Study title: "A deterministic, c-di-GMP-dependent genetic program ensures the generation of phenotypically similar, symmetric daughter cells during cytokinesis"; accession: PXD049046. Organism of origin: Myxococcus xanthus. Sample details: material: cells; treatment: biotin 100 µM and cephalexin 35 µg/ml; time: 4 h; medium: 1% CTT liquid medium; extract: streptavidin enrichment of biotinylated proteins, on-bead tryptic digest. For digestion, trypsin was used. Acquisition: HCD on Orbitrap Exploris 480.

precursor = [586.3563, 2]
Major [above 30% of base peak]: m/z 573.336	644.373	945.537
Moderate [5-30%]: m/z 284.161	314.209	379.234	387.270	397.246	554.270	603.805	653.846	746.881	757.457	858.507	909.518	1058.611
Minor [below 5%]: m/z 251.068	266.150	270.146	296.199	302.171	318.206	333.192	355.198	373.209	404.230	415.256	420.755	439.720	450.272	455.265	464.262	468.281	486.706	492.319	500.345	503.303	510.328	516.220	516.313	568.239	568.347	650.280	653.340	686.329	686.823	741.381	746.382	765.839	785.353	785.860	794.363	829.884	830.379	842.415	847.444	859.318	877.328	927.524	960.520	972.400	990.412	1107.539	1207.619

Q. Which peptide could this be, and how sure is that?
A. LLSTIAGEVLR (0.99)

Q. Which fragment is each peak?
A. y3 387.270 | y4 516.313 | y5 573.336 | y6 644.373 | y7 757.457 | y7²⁺ 379.234 | y8 858.507 | y9 945.537 | y10 1058.611 | b3 314.209 | b4 415.256 | y8-H2O²⁺ 420.755 | y9-H2O 927.524 | y9-H2O²⁺ 464.262 | b3-H2O 296.199 | b4-H2O 397.246 | b5-H2O 510.328 | internal LST-H2O 284.161 | internal LST 302.171 | internal STIA 373.209

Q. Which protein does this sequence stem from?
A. diguanylate cyclase (HNV28_36875, A0A7Y4IR32), residues 347 to 357; the same sequence is also encoded elsewhere (other genes: 1).

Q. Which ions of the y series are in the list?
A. y3, y4, y5, y6, y7, y8, y9 and y10.